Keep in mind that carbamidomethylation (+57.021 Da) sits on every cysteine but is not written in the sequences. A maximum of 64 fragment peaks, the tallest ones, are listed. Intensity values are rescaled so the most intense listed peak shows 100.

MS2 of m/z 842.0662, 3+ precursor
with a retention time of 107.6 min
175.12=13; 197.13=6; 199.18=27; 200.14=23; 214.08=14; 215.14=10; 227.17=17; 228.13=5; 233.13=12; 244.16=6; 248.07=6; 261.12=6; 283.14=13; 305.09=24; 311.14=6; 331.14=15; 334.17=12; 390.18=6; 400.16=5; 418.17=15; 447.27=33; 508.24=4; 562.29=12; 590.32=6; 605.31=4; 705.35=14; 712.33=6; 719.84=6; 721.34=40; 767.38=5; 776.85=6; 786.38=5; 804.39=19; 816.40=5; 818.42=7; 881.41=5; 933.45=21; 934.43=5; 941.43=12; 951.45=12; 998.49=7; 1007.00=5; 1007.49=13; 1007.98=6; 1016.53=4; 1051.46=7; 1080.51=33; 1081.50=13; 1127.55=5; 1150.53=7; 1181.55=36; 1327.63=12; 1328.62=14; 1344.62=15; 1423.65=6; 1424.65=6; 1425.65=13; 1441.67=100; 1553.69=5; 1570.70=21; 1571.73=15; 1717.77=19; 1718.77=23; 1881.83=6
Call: ILSCGLYFEPYTFENQDGSKR (prob. 99%)
Molecular formula: C113H166N28O36S | Theoretical neutral mass: 2523.1740 Da | Explained intensity: 67% | Backbone bonds with an ion: 12 of 20 | From protein: GPR158/179 extracellular domain-containing protein (MEDL_55765, A0A8S3UBG0) | Position in protein: 586-606 | Protein's organism: Mytilus edulis
Labelled peaks:
m/z 175.12: y1
m/z 199.18: a2
m/z 227.17: b2
m/z 233.13: PY-CO internal
m/z 248.07: SC internal
m/z 261.12: PY internal
m/z 283.14: YF-CO internal
m/z 305.09: SCG internal
m/z 311.14: YF internal
m/z 331.14: CGL internal
m/z 334.17: GLY internal
m/z 418.17: LSCG internal
m/z 447.27: y4
m/z 562.29: y5
m/z 712.33: y12-H2O^2+
m/z 721.34: y12^2+
m/z 776.85: y13-H2O^2+
m/z 786.38: y7-H2O
m/z 804.39: y7
m/z 933.45: y8
m/z 1080.51: y9
m/z 1181.55: y10
m/z 1344.62: y11
m/z 1423.65: y12-H2O
m/z 1424.65: y12-NH3
m/z 1441.67: y12
m/z 1553.69: y13-NH3
m/z 1570.70: y13
m/z 1717.77: y14
m/z 1718.77: y14 isotope

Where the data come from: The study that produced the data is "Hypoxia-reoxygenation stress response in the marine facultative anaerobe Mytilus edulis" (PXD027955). Taxon: Mytilus edulis. Digestion was done with trypsin. Note that the instrument was Q Exactive.